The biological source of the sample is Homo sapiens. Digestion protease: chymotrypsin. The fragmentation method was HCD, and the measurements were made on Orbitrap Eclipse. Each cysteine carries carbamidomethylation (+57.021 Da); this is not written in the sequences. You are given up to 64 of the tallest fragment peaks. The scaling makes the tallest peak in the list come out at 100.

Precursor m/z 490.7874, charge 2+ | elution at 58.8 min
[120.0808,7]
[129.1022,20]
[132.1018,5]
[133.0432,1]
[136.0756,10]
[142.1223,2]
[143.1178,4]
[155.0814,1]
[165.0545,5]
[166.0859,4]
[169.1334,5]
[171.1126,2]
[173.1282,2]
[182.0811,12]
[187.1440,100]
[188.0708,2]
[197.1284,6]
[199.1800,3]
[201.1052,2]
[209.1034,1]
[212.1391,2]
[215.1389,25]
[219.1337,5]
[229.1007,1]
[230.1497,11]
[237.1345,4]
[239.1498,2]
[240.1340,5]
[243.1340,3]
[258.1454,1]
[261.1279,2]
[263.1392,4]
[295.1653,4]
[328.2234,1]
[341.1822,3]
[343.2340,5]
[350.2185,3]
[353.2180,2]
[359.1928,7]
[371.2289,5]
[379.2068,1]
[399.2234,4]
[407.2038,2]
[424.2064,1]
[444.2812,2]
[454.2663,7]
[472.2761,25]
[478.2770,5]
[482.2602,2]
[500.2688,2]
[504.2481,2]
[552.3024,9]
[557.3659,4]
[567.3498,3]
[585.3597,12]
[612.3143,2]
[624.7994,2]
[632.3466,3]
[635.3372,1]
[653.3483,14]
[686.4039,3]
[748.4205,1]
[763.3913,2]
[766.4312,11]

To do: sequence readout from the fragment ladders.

The precursor sits at m/z 490.7874 with charge 2+, so the neutral mass is 979.560 Da.

We read the y series from the C-terminus, starting from water plus a proton (19.018):
y1 182.0811: +163.0633 = Y
y2 295.1653: +113.0842 = L/I
y3 424.2064: +129.0411 = E
y4 552.3024: +128.0960 = K
y5 653.3483: +101.0459 = T
y6 766.4312: +113.0829 = L/I
Last y ion to MH+: 214.14 = maybe L/I + T; order not shown

Here is the b series, read from the N-terminus and starting from a proton (1.007):
b2 215.1389: +214.1316 = maybe L/I + T; order not shown
b3 328.2234: +113.0845 = L/I
b5 557.3659: +229.1425 = maybe K + T; order not shown
b6 686.4039: +129.0380 = E
Whole peptide (MH+, less water) minus the last b ion: 276.15 = maybe L/I + Y; order not shown

So far the sequence reads (214.1316 Da)LTKELY, with masses in place of the unread parts. L stands for leucine or isoleucine, which have the same mass.

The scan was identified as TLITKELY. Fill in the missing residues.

Gap 214.1316 -> TL (214.132)
Total: 979.559 Da calculated, 979.560 Da from the precursor.

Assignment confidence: 0.99
Ions assigned: 182.0811 = y1, 295.1653 = y2, 424.2064 = y3, 552.3024 = y4, 653.3483 = y5, 766.4312 = y6, 215.1389 = b2, 328.2234 = b3, 557.3659 = b5, 686.4039 = b6, 635.3372 = y5-H2O, 748.4205 = y6-H2O, 197.1284 = b2-H2O, 187.1440 = a2, 212.1391 = internal TK-H2O, 230.1497 = internal TK, 240.1340 = internal KE-H2O, 243.1340 = internal EL, 258.1454 = internal KE, 341.1822 = internal TKE-H2O, 343.2340 = internal ITK, 353.2180 = internal KEL-H2O, 359.1928 = internal TKE, 371.2289 = internal KEL, 472.2761 = internal ITKE, 136.0756 = imm. Y